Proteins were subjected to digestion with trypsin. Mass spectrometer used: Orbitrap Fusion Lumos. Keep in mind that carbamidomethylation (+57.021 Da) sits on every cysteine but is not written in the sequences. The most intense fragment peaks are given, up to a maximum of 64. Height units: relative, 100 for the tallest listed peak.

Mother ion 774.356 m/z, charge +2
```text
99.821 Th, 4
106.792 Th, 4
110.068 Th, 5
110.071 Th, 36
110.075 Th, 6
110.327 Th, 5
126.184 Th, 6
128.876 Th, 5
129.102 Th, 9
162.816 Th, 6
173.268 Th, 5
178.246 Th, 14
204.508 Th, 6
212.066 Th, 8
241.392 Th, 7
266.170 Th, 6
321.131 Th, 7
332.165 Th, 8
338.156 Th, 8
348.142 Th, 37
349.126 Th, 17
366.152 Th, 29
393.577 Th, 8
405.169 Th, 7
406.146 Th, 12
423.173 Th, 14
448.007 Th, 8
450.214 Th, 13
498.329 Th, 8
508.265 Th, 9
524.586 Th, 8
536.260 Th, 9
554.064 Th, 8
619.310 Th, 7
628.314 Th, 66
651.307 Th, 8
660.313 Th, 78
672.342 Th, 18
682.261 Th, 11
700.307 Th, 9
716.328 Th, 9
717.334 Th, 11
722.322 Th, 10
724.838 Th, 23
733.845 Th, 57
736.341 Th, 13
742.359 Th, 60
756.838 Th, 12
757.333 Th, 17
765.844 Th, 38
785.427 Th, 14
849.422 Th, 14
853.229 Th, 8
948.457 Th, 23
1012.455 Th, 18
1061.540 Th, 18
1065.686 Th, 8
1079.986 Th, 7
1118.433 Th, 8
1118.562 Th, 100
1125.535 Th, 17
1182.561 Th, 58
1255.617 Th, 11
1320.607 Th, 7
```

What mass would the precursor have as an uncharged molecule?
Using (m/z − 1.00728) × 2, the mass is 1546.697 Da.

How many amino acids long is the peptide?
Peptide length = 14 residues.

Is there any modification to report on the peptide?
Yes. To be listed: dioxidation on M6 and oxidation on M12.

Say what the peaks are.
110.071 = imm H; 212.066 = b2-NH3; 338.156 = a3; 348.142 = b3-H2O; 349.126 = b3-NH3; 366.152 = b3; 406.146 = b4-NH3; 423.173 = b4; 450.214 = y4; 508.265 = a5; 536.260 = b5; 628.314 = y12-CH4SO++; 651.307 = y12-H2O++; 660.313 = y12++; 672.342 = y7-CH4SO; 682.261 = b6-NH3; 717.334 = y13++; 736.341 = y7; 742.359 = precursor-CH4SO++; 765.844 = precursor-NH3++; 785.427 = y8-CH4SO; 849.422 = y8; 948.457 = y9-CH4SO; 1012.455 = y9; 1061.540 = y10-CH4SO; 1118.562 = y11-CH4SO; 1125.535 = y10; 1182.561 = y11; 1255.617 = y12-CH4SO

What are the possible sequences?
- NNHGLM[Dioxidation]INATGM[Oxidation]AR: 90%

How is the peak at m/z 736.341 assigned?
Ion: y7. m/z: 736.341. Corresponds to the last 7 residues (NATGMAR), charge 1+.

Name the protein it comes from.
Peptidylprolyl isomerase (CTM50_06660, A0A2A6ENP0), residues 357 to 370; it is shared, with other genes numbering 11.

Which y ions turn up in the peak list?
y4, y7, y8, y9, y10, y11, y12 and y13.

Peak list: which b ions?
b3, b4 and b5.